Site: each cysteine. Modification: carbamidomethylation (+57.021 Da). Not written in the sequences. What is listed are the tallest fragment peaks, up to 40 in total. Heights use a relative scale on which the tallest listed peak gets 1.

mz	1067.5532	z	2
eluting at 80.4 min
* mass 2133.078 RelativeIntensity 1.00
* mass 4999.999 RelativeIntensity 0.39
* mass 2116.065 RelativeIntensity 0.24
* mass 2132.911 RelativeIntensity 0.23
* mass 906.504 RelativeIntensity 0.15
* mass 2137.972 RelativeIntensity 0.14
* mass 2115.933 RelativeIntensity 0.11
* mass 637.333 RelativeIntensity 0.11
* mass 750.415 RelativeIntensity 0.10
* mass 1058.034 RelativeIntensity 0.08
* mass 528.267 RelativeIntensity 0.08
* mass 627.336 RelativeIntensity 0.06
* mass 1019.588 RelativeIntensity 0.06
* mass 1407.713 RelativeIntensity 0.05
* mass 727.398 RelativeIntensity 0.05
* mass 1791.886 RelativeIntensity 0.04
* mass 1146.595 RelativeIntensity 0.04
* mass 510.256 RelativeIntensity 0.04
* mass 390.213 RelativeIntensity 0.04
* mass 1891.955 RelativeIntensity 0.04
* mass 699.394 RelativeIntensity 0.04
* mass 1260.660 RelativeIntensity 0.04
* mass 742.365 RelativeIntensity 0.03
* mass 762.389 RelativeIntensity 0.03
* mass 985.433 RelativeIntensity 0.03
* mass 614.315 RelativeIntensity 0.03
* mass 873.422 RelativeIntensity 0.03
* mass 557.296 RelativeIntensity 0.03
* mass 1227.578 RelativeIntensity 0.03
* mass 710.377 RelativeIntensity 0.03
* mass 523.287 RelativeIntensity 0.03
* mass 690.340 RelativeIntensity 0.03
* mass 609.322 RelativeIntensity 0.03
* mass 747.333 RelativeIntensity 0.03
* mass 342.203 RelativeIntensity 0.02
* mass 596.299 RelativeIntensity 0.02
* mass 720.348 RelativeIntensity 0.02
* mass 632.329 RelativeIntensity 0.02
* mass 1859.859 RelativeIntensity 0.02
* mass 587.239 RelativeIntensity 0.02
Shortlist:
* LSNELGIFNSPSLCVISQR (high)
PTMs: only the fixed ones
Chemical formula: C92H152N26O30S
Precursor error: +1.4 ppm
Backbone bonds with an ion: 7 of 18
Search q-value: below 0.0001
Fragment matches:
1407.71  y12
727.40  b7
1146.60  y10
390.21  y3
1260.66  y11
762.39  y6
614.32  b6
557.30  b5
710.38  b7-NH3
596.30  b6-H2O

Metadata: Species of origin: Adineta vaga. Sample conditions: material: whole animal soluble protein extract. Protein cleavage by trypsin. Run on timsTOF Pro.